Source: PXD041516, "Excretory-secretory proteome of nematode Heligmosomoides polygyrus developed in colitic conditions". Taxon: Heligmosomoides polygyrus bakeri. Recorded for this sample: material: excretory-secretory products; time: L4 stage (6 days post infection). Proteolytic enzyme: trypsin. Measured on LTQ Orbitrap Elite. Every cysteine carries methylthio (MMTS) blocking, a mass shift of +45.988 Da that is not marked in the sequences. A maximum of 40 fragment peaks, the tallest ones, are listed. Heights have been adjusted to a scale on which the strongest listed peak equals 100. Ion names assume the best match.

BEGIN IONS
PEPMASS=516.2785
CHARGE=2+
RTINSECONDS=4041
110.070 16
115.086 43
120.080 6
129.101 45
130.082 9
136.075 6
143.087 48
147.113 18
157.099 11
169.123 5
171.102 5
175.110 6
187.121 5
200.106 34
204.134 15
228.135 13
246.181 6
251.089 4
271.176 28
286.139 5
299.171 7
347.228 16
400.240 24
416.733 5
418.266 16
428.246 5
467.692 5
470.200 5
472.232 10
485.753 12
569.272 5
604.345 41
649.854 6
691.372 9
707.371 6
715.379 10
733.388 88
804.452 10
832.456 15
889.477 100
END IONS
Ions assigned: 115.09 (a2) | 129.10 (y1-H2O) | 147.11 (y1) | 228.14 (internal-AGV) | 246.18 (y2) | 271.18 (a4) | 286.14 (internal-GVE) | 299.17 (b4) | 347.23 (y3) | 416.73 (y7(2+)) | 418.27 (y4) | 604.35 (y5) | 715.38 (y6-H2O) | 733.39 (y6) | 832.46 (y7) | 889.48 (y8)
Possible sequences:
1. AAGVEWATVK, 0.99
Theoretical neutral mass: 1030.5447 Da
Matched intensity: 63%
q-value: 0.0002
Neutral mass: 1030.542 Da